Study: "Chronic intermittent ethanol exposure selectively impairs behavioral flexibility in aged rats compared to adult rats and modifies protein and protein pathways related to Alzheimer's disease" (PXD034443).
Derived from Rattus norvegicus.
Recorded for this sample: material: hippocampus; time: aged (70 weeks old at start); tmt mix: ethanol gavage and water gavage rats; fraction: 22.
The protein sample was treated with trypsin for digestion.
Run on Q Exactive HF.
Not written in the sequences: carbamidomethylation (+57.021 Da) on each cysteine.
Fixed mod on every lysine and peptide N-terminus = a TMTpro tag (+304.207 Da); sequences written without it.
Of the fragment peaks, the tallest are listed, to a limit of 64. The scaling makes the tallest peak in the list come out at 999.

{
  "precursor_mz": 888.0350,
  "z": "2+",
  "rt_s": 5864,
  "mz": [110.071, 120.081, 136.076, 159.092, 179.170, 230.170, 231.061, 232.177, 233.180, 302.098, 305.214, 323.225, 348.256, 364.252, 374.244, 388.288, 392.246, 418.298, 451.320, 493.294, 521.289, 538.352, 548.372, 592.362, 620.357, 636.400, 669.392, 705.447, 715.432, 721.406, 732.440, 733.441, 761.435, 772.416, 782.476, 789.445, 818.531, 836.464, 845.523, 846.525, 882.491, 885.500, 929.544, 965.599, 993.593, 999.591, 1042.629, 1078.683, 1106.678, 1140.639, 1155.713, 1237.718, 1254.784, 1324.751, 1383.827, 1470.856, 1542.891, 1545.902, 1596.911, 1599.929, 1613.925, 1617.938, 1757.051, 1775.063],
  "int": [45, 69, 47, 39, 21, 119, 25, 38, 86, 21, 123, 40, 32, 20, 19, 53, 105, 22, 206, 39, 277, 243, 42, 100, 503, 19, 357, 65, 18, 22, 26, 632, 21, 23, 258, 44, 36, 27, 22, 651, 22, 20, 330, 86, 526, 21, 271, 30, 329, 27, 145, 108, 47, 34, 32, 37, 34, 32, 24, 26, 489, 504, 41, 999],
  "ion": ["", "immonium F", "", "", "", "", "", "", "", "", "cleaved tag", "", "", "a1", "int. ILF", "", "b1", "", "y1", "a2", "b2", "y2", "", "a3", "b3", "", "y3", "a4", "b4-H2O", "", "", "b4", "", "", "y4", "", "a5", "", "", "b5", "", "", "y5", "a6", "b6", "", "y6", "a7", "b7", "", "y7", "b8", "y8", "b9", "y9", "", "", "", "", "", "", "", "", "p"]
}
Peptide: SEVILFIMSK (prob. 99%)
Modified residues: only the fixed ones | Monoisotopic mass: 1774.0560 Da | Matched intensity: 76% | Backbone bonds with an ion: 9 of 9 | Precursor neutral mass: 1774.055 Da